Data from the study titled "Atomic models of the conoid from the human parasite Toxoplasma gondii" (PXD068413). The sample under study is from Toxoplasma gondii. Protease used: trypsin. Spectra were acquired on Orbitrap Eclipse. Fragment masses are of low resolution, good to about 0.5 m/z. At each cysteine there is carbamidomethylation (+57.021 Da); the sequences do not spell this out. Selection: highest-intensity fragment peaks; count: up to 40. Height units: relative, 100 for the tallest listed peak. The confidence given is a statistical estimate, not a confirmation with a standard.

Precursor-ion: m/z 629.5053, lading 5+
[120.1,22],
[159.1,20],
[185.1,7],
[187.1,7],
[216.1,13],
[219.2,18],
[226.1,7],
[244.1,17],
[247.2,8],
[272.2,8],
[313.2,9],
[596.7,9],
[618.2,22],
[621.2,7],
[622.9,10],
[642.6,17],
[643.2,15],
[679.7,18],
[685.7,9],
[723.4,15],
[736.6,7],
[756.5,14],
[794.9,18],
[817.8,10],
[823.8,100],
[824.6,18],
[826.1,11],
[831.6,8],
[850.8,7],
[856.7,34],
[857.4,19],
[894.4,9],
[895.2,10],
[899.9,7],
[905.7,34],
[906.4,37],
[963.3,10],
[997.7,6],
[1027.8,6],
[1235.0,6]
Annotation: immonium F (120.1), a2 (216.1), b2-18 (226.1), b2 (244.1), y2 (272.2), b3-18 (313.2), y16^3+ (642.6), y17^3+ (685.7), y18^3+ (723.4), y21^3+ (823.8), y14^2+ (826.1), y22^3+ (856.7), y15^2+ (894.4), y23^3+ (905.7), y16^2+ (963.3), y8 (997.7), y17^2+ (1027.8), y21^2+ (1235.0)
Proposed sequence: NESVFVSDVLEHHGRPIDDSPEFQHPR
Assignment confidence: probable, 90%
Theoretical neutral mass: 3142.4857 Da; Share of listed intensity explained: 53%; Backbone bonds with an ion: 11 of 26; From protein: Microtubule associated protein SPM2 (SPM2, S8GR18); Position in protein: 150-176; Organism: Toxoplasma gondii; Measured neutral mass: 3142.490 Da; Order not fixed by the main ion series: N1-E2, S3-V4, S7-V9, G14-D19, S20-H25, P26-R27